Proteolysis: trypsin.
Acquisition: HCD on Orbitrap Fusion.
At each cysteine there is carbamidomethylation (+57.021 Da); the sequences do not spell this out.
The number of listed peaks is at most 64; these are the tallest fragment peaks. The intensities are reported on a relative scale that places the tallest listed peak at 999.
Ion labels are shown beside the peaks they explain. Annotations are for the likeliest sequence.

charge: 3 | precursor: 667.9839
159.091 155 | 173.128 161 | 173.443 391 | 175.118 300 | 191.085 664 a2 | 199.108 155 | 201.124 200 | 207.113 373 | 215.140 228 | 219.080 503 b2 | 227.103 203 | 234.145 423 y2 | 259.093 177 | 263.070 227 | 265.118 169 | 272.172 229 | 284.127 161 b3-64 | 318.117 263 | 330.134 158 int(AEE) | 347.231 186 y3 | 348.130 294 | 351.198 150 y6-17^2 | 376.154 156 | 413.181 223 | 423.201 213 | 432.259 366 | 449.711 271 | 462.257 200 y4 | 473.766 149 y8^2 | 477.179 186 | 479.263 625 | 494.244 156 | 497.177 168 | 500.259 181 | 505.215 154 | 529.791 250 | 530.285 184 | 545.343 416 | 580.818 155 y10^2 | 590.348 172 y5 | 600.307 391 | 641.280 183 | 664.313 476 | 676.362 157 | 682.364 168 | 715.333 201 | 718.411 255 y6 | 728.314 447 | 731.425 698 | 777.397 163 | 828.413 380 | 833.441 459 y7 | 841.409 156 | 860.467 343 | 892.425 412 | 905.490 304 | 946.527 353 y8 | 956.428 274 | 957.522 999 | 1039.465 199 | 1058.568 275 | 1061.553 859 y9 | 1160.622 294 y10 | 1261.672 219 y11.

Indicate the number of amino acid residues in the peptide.
17 residues.

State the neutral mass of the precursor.
By the relation M = (m/z − 1.00728) × 3, M is 2000.930 Da.

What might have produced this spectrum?
M[Oxidation]AEEYTTVDLDQKDISK [confident, 99%]